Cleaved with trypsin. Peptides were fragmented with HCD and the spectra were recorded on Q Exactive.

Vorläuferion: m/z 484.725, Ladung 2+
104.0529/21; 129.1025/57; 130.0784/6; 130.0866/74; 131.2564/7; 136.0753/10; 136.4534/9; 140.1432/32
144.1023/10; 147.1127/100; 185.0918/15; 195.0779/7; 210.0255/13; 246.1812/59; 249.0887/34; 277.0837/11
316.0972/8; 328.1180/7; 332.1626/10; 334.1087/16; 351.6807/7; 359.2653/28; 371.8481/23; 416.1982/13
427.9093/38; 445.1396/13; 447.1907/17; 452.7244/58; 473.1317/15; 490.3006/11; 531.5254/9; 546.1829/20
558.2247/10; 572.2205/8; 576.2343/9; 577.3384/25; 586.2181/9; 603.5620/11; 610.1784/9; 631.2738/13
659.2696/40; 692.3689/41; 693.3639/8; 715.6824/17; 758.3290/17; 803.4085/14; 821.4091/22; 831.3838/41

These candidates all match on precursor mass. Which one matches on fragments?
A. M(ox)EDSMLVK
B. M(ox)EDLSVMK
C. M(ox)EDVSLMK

A, that is, M(ox)EDSMLVK. A count of matched b and y ions gives 9 for A, 5 for B and 5 for C.

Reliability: 99%
Assignments: 104.0529 is immonium M; 129.1025 is y1-H2O; 130.0866 is y1-NH3; 147.1127 is y1; 246.1812 is y2; 249.0887 is a2; 277.0837 is b2; 316.0972 is internal-DSM-H2O; 332.1626 is internal-SML; 334.1087 is internal-DSM; 359.2653 is y3; 447.1907 is internal-DSML; 452.7244 is p-CH4SO++; 490.3006 is y4; 546.1829 is b5-CH4SO; 577.3384 is y5; 610.1784 is b5; 659.2696 is b6-CH4SO; 692.3689 is y6; 803.4085 is y7-H2O; 821.4091 is y7